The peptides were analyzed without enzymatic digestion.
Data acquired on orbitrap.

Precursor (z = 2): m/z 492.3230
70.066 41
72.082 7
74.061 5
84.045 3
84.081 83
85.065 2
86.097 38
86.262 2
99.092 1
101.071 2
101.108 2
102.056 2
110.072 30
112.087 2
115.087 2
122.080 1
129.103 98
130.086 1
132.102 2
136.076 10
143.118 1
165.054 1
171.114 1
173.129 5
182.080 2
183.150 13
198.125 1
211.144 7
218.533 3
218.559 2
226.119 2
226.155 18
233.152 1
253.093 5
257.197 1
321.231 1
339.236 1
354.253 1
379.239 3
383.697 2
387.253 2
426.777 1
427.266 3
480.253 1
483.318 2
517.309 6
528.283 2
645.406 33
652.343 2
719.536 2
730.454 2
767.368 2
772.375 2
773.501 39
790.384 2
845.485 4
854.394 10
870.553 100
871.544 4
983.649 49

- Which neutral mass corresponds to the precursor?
  From (m/z − 1.00728) × 2 we get 982.631 Da.

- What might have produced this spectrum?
  1. LPKKRQTL (prob. 0.99)

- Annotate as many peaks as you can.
  y7+	870.553
imm(K-NH3)	84.081
imm(P)	70.066
y6+	773.501
imm(L/I)	86.097
y5+	645.406
internal PK	226.155
a2+	183.150
b2+	211.144
y4+	517.309
imm(T)	74.061
imm(Q-NH3)	84.045
y7-NH3++	427.266
imm(Q)	101.071
imm(K)	101.108
y6++	387.253
y1+	132.102
precursor-H2O++	483.318
imm(R-NH3)	112.087
y2+	233.152
b3+	339.236
b7++	426.777
b3-H2O+	321.231
internal PKK	354.253
internal KK	257.197

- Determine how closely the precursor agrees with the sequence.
  The error is +2.7 ppm, given a calculated m/z of 492.3217.

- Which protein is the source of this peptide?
  Probable ATP-dependent RNA helicase DDX10 (DDX10, Q13206), residues 243 to 250.

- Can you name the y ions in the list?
  y1, y2, y4, y5, y6 and y7.